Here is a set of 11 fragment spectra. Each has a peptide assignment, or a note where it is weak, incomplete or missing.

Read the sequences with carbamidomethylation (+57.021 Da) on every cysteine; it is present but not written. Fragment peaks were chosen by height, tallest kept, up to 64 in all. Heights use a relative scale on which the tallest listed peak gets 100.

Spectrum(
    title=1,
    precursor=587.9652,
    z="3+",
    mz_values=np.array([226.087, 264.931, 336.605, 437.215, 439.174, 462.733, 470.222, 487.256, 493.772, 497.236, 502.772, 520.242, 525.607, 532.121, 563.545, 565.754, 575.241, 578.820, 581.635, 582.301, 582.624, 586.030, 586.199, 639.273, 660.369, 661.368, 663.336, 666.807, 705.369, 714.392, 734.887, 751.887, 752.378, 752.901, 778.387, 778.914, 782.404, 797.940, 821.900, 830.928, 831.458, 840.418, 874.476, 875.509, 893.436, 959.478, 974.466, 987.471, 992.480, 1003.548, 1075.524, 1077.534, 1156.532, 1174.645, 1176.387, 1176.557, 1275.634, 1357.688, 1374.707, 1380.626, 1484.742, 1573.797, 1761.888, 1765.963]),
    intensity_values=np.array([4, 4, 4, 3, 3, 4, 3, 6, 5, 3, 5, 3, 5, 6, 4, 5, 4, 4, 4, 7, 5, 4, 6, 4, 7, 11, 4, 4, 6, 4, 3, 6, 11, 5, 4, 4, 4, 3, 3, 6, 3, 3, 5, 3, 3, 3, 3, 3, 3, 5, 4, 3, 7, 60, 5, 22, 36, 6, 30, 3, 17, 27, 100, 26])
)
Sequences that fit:
1. TSAQVSLTEGHK(hib)FDR | 0.80
Measured neutral mass: 1760.874 Da
Labelled peaks:
1761.888: parent
1275.634: y10
1374.707: y11
1573.797: y13
1484.742: y12-H2O
1357.688: y11-NH3
487.256: b5
751.887: y12^2
830.928: y14^2
778.387: y13-H2O^2
663.336: b12^2
1075.524: y8
470.222: b5-NH3
974.466: b10
437.215: y3
821.900: y14-H2O^2

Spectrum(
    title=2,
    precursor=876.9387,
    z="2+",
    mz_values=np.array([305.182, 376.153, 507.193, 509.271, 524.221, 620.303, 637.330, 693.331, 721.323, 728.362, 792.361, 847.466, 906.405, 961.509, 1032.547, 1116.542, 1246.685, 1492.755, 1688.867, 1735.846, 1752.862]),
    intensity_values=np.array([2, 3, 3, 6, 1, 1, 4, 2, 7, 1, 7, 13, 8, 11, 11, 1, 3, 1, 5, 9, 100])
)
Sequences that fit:
1. M(ox)LDMK(hib)ANPIQGFSAK | 0.90
Matched intensity: 92%
Measured neutral mass: 1751.863 Da
Order not fixed by the main ion series: M1-L2, P8-I9, G11-F12, S13-K15
Labelled peaks:
1752.862: parent
847.466: y8
1032.547: y10
961.509: y9
906.405: b7
792.361: b6
721.323: b5
509.271: y5
637.330: y6
376.153: b3
507.193: b4
1246.685: y11
693.331: a5
305.182: y3
728.362: b6-CH4SO
1492.755: y13
620.303: y6-NH3
1116.542: b9

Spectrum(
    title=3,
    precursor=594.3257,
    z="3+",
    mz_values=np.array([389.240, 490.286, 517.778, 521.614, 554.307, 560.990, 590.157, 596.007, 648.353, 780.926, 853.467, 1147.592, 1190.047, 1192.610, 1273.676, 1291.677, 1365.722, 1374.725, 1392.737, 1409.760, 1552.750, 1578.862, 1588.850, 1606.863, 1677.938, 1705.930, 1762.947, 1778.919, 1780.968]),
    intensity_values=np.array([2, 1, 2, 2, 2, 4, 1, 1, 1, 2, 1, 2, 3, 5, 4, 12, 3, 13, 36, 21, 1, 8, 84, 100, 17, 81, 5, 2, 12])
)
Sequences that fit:
1. KPMVLGHEAAGTVTK(hib)VG | 0.40
Measured neutral mass: 1779.955 Da
Labelled peaks:
1606.863: b15
1588.850: b15-H2O
1705.930: b16
1392.737: b14
1677.938: a16
1374.725: b14-H2O
1291.677: b13
1780.968: parent
1578.862: a15
1192.610: b12
1273.676: b13-H2O
517.778: b10^2
389.240: y3
490.286: y4
853.467: b16^2

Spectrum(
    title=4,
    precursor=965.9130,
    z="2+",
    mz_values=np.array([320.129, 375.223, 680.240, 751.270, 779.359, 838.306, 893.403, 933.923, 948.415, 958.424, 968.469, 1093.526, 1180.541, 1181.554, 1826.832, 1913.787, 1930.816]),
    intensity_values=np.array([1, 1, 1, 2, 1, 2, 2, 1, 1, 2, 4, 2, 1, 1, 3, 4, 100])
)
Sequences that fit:
1. M(ox)TAMDNASK(lac)NASDMIDK | 0.35
Measured neutral mass: 1929.811 Da
Labelled peaks:
1930.816: parent
838.306: b8
751.270: b7
1093.526: y9
893.403: y8
779.359: y7
1181.554: y10+i
680.240: b6
320.129: b3
1180.541: y10
375.223: y3

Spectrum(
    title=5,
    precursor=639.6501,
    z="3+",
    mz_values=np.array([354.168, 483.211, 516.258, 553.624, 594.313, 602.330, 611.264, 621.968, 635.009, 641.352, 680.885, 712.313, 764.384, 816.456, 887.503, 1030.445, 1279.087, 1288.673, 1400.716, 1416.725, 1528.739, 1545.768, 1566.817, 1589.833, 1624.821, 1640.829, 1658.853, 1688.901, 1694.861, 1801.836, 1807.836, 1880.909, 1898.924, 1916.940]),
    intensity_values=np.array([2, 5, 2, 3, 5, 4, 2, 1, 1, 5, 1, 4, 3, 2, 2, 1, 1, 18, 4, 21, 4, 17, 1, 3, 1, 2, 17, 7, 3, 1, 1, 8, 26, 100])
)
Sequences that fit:
1. EELEQTYHAK(hib)LENAR | 0.90
Matched intensity: 76%
Measured neutral mass: 1915.928 Da
Order not fixed by the main ion series: Y7-H8, L11-R15
Labelled peaks:
1916.940: parent
1416.725: y11
1288.673: y10
1545.768: y12
1658.853: y13
594.313: y9^2
483.211: b4-H2O
602.330: y5
712.313: b6-H2O
1528.739: y12-NH3
553.624: y13^3
764.384: y12-H2O^2
816.456: y6
354.168: b3-H2O
611.264: b5-H2O
887.503: y7
1640.829: y13-H2O
1030.445: b8

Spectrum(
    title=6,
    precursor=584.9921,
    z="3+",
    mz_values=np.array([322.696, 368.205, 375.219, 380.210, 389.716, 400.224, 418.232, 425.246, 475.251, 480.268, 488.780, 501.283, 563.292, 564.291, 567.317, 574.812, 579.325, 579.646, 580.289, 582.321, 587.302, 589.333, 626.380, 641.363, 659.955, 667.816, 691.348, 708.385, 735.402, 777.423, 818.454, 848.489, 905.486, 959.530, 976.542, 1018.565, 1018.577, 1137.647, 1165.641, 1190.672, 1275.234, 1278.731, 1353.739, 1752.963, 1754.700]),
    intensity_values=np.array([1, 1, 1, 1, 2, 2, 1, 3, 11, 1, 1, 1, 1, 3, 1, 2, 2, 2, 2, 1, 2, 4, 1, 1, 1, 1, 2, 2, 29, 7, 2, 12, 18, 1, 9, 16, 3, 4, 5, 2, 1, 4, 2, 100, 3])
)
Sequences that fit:
1. AVTDK(lac)FLSAIVSSVDK selected as M+1 | 0.40
Measured neutral mass: 1751.954 Da (M+1 peak)
Labelled peaks:
905.486: y9
1165.641: y11
1018.577: y10
818.454: y8
587.302: b5
574.812: y11-NH3^2
501.283: y10-NH3^2

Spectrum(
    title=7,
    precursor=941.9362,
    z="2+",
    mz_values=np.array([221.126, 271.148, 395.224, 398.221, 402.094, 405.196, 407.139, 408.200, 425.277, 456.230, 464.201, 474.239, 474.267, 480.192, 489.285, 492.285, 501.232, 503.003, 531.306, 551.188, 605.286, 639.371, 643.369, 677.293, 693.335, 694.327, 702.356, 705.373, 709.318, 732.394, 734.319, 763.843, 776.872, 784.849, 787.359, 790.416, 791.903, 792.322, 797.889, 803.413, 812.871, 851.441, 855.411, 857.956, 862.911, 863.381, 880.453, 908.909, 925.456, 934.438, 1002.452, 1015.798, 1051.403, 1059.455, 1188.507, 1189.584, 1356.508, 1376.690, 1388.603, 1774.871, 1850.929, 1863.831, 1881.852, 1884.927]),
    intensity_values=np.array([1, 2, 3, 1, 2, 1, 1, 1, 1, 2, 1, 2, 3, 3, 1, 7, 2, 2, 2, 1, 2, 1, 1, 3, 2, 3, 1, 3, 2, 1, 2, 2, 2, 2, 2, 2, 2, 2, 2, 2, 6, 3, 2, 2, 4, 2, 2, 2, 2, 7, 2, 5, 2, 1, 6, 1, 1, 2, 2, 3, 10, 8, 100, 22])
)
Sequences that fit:
1. QMYGK(hib)GEM(ox)DTFPTFK selected as M+1 | 0.40
Measured neutral mass: 1881.858 Da (M+1 peak)
Labelled peaks:
492.285: y4
1188.507: y10
677.293: b5-NH3
474.267: y4-H2O
480.192: b4
694.327: b5
395.224: y3
734.319: b6-NH3
855.411: y7
1002.452: y8

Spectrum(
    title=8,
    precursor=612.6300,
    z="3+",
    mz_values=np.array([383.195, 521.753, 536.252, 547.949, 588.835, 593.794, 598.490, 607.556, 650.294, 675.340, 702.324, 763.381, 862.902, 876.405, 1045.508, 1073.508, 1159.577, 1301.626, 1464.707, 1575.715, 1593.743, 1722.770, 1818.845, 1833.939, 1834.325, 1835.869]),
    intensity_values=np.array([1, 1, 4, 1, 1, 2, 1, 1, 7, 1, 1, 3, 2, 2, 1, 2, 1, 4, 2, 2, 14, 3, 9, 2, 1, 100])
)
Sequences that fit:
1. LEEDKDEK(hib)INEMTR | 0.55
2. LEEDK(hib)DEKINEMTR | 0.30
Measured neutral mass: 1834.868 Da
Labelled peaks for the leading candidate:
1835.869: parent
1593.743: y12
650.294: y5
536.252: y4
763.381: y6
1722.770: y13
1464.707: y11
1575.715: y12-H2O
593.794: b9^2
1073.508: b8
1045.508: a8
675.340: y10^2

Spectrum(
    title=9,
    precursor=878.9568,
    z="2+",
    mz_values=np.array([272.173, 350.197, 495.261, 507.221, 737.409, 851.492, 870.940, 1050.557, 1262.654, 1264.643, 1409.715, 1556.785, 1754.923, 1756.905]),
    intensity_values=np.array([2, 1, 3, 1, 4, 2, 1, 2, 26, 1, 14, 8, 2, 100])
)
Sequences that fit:
1. SLFFPDEAINK(hib)HPR | 0.35
Measured neutral mass: 1755.899 Da
Labelled peaks:
1756.905: parent
1262.654: y10
1409.715: y11
1556.785: y12
737.409: y5
495.261: b4
1050.557: y8
272.173: y2
507.221: internal-FFPD

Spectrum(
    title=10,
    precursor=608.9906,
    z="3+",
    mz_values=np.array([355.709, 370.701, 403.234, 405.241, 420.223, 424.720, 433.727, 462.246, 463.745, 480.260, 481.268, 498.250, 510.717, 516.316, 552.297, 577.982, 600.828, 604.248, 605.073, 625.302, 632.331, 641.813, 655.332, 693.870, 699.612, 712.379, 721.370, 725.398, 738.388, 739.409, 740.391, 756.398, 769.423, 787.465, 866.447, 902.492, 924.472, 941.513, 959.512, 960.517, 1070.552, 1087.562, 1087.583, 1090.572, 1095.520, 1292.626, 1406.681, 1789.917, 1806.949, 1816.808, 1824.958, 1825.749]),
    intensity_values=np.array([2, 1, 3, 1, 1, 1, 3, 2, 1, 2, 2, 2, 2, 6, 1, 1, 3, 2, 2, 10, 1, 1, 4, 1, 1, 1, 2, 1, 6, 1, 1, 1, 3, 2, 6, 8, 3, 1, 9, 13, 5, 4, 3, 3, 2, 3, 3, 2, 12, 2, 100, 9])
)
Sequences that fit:
1. RPDQQLQGDGK(hib)LIDR | 0.90
Matched intensity: 68%
Measured neutral mass: 1823.950 Da
Order not fixed by the main ion series: R1-Q5, I13-R15
Labelled peaks:
1824.958: parent
625.302: b5
959.512: y8
902.492: y7
738.388: b6
516.316: y4
866.447: b7
1070.552: y9-NH3
655.332: b11^2
1292.626: b11-NH3
433.727: b7^2
403.234: y3
1087.583: y9
600.828: y10^2
787.465: y6
1095.520: b10
480.260: y8^2
721.370: b6-NH3
424.720: b7-H2O^2
941.513: y8-H2O

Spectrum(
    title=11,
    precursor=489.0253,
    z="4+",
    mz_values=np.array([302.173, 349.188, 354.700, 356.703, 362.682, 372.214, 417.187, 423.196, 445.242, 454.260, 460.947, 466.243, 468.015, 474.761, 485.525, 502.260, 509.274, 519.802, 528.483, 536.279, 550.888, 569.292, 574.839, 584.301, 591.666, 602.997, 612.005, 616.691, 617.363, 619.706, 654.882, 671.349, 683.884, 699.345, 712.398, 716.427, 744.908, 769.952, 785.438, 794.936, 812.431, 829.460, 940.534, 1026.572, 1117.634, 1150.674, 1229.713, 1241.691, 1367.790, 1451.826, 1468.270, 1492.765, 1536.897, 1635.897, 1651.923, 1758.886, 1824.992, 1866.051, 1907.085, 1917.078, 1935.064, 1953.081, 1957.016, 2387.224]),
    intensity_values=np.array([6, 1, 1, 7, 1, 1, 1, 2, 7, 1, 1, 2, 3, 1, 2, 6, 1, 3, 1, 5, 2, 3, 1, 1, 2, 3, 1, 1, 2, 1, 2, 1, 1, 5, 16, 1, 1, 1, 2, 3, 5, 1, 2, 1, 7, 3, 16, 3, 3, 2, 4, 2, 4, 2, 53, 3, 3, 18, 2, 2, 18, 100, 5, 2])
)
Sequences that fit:
1. SK(hib)N(deam)GIHLYLKPLGPGSGK | 0.40
Measured neutral mass: 1952.072 Da
Labelled peaks:
1953.081: parent
1651.923: y16
1866.051: y17
712.398: y8
1229.713: y12
356.703: y8^2
445.242: y5
502.260: y6
302.173: b2
1536.897: y15
1241.691: b10
569.292: b5-H2O
794.936: b14-NH3^2
602.997: b17^3
1451.826: b12
423.196: internal-N(deam)GIH
509.274: internal-PLGPGS
362.682: b6^2

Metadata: Biological source: Mus musculus. Protease for the digest: trypsin. Mass spectrometer used: timsTOF Pro. Charge deconvolution was applied to those fragments whose charge was readable.